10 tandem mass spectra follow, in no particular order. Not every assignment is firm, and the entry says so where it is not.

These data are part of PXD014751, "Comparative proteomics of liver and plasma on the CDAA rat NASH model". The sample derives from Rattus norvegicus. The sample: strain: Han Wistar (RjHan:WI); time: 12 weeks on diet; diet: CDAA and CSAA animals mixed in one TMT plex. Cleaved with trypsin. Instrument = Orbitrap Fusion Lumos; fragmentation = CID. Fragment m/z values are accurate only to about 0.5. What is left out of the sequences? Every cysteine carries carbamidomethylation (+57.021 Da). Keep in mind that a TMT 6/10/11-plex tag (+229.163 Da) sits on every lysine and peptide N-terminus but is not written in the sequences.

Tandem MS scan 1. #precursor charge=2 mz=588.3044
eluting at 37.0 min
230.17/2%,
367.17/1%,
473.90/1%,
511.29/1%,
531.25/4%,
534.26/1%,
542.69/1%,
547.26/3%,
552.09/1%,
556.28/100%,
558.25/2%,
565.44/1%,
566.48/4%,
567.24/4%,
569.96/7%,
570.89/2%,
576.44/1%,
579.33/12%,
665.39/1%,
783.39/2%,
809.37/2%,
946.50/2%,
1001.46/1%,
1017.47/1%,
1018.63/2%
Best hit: HTVSEM[Oxidation]AR 60% / HSLESAM[Oxidation]R 30%
Different peptides fit this precursor.
Fragment annotation (top candidate): 367.17 [b1+] | 567.24 [b3+] | 579.33 [p-H2O++] | 783.39 [b5+] | 809.37 [y7+] | 1001.46 [b7+]

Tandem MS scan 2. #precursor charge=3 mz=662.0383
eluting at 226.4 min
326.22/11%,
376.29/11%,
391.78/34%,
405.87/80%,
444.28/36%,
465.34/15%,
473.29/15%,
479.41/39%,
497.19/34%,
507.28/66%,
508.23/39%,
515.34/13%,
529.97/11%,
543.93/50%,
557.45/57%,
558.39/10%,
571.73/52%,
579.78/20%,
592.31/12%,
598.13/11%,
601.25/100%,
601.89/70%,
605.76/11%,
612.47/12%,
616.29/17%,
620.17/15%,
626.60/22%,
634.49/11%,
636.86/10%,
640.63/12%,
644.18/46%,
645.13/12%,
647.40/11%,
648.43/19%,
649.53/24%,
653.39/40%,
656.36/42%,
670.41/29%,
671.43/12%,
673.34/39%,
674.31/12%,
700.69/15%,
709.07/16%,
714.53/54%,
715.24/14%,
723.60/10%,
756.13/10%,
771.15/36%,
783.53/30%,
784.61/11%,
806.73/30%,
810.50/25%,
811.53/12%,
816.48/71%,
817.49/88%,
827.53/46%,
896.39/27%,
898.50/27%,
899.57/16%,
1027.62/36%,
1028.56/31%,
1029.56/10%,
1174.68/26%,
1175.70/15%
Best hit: GELSGHFEDLLLAVVR 99%
Fragment annotation: 405.87 [b6++] | 444.28 [y4+] | 479.41 [b7++] | 543.93 [b8++] | 557.45 [y5+] | 558.39 [y5+ iso1] | 592.31 [b9-H2O++] | 601.25 [b9++] | 616.29 [b4+] | 647.40 [y11-H2O++] | 670.41 [y6+] | 671.43 [y6+ iso1] | 673.34 [b5+] | 674.31 [b5+ iso1] | 714.53 [b11++] | 771.15 [b12++] | 783.53 [y7+] | 784.61 [y7+ iso1] | 806.73 [b13++] | 810.50 [b6+] | 811.53 [b6+ iso1] | 898.50 [y8+] | 899.57 [y8+ iso1] | 1027.62 [y9+] | 1174.68 [y10+] | 1175.70 [y10+ iso1]

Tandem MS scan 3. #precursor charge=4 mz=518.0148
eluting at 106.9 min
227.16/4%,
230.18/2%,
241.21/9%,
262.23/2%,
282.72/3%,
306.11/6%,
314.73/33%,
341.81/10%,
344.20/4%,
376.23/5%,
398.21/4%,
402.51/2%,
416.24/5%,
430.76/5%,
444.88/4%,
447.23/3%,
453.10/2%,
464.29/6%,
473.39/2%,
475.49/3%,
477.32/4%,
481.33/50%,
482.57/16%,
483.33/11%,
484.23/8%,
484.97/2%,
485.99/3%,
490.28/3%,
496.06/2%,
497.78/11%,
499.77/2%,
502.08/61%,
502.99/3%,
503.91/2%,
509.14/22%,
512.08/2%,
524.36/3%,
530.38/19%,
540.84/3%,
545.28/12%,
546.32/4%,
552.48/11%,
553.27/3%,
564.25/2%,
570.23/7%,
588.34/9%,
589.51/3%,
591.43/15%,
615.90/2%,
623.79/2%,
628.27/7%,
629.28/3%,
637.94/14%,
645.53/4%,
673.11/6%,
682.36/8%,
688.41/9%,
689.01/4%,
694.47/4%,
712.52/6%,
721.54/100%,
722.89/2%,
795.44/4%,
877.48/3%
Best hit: NHM[Oxidation]PYTDAVLHEIQR 99%
Fragment annotation: 241.21 [b2++] | 314.73 [b3++] | 341.81 [y5++] | 344.20 [b1+] | 416.24 [y3+] | 481.33 [b2+] | 509.14 [b11+++] | 530.38 [y13+++] | 540.84 [y9++] | 545.28 [y4+] | 546.32 [y4+ iso1] | 588.34 [b8++] | 591.43 [y10++] | 628.27 [b3+] | 629.28 [b3+ iso1] | 637.94 [b9++] | 682.36 [y5+] | 694.47 [b10++] | 721.54 [y12++] | 795.44 [y6+]

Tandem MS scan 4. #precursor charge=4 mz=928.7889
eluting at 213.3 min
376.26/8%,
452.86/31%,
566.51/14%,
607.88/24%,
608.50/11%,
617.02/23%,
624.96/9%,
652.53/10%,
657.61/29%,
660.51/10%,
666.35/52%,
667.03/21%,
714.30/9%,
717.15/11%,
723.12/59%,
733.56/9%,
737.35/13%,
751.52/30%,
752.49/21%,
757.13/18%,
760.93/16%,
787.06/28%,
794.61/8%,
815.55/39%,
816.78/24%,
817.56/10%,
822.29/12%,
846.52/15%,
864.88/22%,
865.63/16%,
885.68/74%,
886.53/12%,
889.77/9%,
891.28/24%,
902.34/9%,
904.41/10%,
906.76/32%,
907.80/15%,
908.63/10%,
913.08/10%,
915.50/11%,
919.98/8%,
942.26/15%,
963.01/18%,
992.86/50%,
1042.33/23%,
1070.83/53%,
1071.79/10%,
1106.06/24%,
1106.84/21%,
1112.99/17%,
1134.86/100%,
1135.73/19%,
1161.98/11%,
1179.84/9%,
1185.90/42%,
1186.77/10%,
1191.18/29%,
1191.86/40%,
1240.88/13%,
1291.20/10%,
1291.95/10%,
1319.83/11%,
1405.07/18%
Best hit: SKDDQVTVIGAGVTLHEALAAAEMLKK 99%
Fragment annotation: 376.26 [y1+] | 452.86 [b4++] | 566.51 [b6++] | 617.02 [b7++] | 624.96 [y7++] | 660.51 [y8++] | 666.35 [b8++] | 717.15 [y9++] | 723.12 [b9++] | 733.56 [y2+] | 737.35 [b17+++] | 751.52 [b10++] | 760.93 [b18+++] | 787.06 [b11++] | 794.61 [y19+++] | 815.55 [b12++] | 846.52 [y3+] | 864.88 [b13++] | 885.68 [y12++] | 904.41 [b4+] | 906.76 [b14-H2O++ or b23-H2O+++] | 915.50 [b14++] | 942.26 [y13++] | 992.86 [y14++] | 1042.33 [y15++] | 1070.83 [y16++] | 1106.06 [y17++] | 1134.86 [y18++] | 1191.18 [y19++] | 1240.88 [y20++] | 1291.20 [y21++] | 1319.83 [y8+] | 1405.07 [y23++]

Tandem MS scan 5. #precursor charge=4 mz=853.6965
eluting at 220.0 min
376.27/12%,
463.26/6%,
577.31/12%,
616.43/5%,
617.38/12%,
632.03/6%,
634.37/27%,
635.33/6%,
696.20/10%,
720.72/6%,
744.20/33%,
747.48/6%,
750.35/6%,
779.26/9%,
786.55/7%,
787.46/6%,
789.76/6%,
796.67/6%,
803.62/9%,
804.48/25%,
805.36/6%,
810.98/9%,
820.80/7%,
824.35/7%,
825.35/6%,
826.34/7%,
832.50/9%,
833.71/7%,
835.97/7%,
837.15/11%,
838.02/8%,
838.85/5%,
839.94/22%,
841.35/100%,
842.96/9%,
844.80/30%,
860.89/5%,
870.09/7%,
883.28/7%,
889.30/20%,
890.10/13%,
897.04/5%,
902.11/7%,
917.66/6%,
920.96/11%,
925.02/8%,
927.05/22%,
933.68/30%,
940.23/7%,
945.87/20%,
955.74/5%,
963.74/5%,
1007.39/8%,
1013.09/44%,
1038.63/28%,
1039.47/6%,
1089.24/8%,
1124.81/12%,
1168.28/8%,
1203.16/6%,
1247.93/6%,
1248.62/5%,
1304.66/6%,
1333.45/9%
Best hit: VPVLDHWWQTETGSPITASCIGLGNSK 99%
Fragment annotation: 376.27 [y1+] | 463.26 [y2+] | 577.31 [y3+] | 616.43 [y4-H2O+] | 617.38 [y4-NH3+] | 632.03 [b8++] | 634.37 [y4+] | 635.33 [y4+ iso1] | 696.20 [b9++] | 747.48 [y5+] | 786.55 [y6-H2O+] | 804.48 [y6+] | 805.36 [y6+ iso1] | 810.98 [b11++] | 837.15 [y15-H2O++] | 917.66 [y7+] | 933.68 [b14++] | 1038.63 [b16++] | 1089.24 [b17++] | 1124.81 [b18++] | 1168.28 [b19++] | 1304.66 [b21++] | 1333.45 [b22++]

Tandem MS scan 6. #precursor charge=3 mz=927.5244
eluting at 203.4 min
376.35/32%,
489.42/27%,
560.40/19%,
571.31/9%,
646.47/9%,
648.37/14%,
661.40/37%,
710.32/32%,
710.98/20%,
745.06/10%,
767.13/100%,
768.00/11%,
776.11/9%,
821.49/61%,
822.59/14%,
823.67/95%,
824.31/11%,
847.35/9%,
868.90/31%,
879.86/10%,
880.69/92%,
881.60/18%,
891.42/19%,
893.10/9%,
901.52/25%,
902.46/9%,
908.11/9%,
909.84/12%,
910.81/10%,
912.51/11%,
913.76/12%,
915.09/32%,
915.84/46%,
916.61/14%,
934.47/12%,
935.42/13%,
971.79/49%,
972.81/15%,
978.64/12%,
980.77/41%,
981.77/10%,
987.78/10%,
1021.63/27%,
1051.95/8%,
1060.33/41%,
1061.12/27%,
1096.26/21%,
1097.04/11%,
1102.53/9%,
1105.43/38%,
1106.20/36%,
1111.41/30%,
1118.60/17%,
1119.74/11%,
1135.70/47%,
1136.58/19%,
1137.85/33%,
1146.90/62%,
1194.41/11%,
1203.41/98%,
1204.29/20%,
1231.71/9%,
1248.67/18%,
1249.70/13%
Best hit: KAGGTGEMTQLLNSLCTAIK 99%
Fragment annotation: 376.35 [y1+] | 489.42 [y2+] | 560.40 [y3+] | 646.47 [b9++] | 661.40 [y4+] | 710.32 [b10++] | 767.13 [b11++] | 821.49 [y5+] | 822.59 [y5+ iso1] | 823.67 [b12++] | 880.69 [b13++] | 915.09 [b14-H2O++] | 934.47 [y6+] | 980.77 [b15++] | 1021.63 [y7+] | 1111.41 [b17++] | 1135.70 [y8+] | 1136.58 [y8+ iso1] | 1146.90 [b18++] | 1194.41 [b19-H2O++] | 1203.41 [b19++] | 1231.71 [y9-NH3+] | 1248.67 [y9+] | 1249.70 [y9+ iso1]

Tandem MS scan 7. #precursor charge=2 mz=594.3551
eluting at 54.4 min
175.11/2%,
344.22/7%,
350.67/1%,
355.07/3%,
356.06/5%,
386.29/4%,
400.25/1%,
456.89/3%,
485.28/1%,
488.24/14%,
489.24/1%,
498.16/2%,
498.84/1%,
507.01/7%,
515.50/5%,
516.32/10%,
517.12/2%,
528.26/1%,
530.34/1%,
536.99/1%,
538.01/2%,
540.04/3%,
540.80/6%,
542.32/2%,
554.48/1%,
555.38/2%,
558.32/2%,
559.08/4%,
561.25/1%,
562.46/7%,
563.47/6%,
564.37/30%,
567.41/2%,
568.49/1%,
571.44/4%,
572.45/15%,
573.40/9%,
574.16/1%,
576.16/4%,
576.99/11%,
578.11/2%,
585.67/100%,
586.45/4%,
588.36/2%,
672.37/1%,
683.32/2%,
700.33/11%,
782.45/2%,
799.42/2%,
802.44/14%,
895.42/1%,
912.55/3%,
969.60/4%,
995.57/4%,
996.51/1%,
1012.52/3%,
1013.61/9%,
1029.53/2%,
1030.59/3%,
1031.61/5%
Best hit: RGQEVLTR 98%
Fragment annotation: 175.11 [y1+] | 386.29 [b1+] | 488.24 [y4+] | 489.24 [y4+ iso1] | 571.44 [b3+] | 585.67 [p-H2O++] | 683.32 [b4-NH3+] | 700.33 [b4+] | 799.42 [b5+] | 802.44 [y7+] | 912.55 [b6+] | 995.57 [b7-H2O+] | 1013.61 [b7+]

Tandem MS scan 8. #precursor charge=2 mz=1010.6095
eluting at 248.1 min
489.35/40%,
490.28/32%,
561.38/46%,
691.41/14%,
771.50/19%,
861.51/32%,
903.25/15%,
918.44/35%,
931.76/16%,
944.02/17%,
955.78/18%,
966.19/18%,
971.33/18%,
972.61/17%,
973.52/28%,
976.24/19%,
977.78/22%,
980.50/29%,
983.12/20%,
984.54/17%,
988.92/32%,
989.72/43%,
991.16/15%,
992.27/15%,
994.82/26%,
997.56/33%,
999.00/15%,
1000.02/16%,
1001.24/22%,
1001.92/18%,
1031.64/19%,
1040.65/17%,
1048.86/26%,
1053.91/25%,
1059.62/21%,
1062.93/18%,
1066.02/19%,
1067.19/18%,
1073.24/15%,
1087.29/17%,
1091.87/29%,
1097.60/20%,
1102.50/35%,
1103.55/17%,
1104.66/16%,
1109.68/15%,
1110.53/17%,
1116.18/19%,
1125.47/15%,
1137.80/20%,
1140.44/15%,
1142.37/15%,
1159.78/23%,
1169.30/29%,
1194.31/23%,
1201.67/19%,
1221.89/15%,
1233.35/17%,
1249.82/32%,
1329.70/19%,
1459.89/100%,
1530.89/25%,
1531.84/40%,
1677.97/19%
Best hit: LFAPIFLQGLSDLK 99%
Fragment annotation: 489.35 [y2+] | 561.38 [b3+] | 691.41 [y4+] | 771.50 [b5+] | 861.51 [y6+] | 918.44 [b6+] | 989.72 [y7+] | 1031.64 [b7+] | 1102.50 [y8+] | 1103.55 [y8+ iso1] | 1159.78 [b8+] | 1249.82 [y9+] | 1329.70 [b10+] | 1459.89 [y11+] | 1530.89 [y12+] | 1531.84 [b12+] | 1677.97 [y13+]

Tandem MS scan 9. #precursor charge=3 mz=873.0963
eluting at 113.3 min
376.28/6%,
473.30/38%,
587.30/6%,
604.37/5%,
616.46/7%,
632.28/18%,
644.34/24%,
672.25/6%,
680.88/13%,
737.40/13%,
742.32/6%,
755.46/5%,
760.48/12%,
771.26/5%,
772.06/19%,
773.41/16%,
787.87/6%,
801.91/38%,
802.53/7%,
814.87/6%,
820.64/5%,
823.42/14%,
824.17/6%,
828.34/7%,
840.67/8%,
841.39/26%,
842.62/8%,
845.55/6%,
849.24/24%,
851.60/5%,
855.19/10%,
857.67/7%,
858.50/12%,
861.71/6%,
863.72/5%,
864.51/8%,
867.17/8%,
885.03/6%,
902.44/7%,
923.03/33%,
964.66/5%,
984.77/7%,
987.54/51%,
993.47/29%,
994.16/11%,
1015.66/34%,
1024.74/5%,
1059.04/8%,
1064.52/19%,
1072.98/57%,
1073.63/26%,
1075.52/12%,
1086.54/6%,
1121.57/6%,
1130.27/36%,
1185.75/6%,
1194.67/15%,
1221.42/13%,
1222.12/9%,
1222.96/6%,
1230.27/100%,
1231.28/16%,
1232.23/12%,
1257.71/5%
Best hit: ESGEGCPERELELEEGNPK 99%
Fragment annotation: 376.28 [y1+] | 473.30 [y2+] | 587.30 [y3+] | 616.46 [b9++] | 632.28 [b4+] | 644.34 [y4+] | 680.88 [b10++] | 737.40 [b11++] | 755.46 [y5-H2O+] | 772.06 [y11++] | 773.41 [y5+] | 801.91 [b12++] | 849.24 [b6+] | 858.50 [b13++] | 867.17 [p-H2O+++] | 885.03 [y13++] | 902.44 [y6+] | 923.03 [b14++] | 987.54 [b15++] | 993.47 [y15++] | 1015.66 [y7+] | 1072.98 [b17++] | 1075.52 [b8+] | 1086.54 [y17++] | 1130.27 [y18++] | 1257.71 [y9+]

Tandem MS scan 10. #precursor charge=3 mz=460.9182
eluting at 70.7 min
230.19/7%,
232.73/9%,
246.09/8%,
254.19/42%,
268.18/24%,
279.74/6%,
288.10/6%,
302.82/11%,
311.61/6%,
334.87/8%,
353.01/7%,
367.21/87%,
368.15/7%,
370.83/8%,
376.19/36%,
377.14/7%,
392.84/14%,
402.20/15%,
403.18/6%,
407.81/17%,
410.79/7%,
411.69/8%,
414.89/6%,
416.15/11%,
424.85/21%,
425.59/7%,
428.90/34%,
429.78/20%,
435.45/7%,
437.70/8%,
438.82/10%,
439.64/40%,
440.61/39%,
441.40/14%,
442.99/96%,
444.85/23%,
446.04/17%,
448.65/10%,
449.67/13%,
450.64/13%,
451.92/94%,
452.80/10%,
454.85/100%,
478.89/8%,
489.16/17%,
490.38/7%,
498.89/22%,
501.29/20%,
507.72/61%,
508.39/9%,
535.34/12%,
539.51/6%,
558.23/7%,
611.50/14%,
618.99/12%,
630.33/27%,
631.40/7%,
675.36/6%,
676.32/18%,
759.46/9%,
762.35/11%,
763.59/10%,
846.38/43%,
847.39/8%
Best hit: HPASEEVNLR 99%
Fragment annotation: 232.73 [b2++] | 268.18 [b3++] | 288.10 [y2+] | 311.61 [b4++] | 367.21 [b1+] | 368.15 [b1+ iso1] | 376.19 [b5++] | 402.20 [y3+] | 454.85 [p-H2O+++] | 498.89 [y9-H2O++] | 501.29 [y4+] | 507.72 [y9++] | 535.34 [b3+] | 630.33 [y5+] | 631.40 [y5+ iso1] | 759.46 [y6+] | 846.38 [y7+] | 847.39 [y7+ iso1]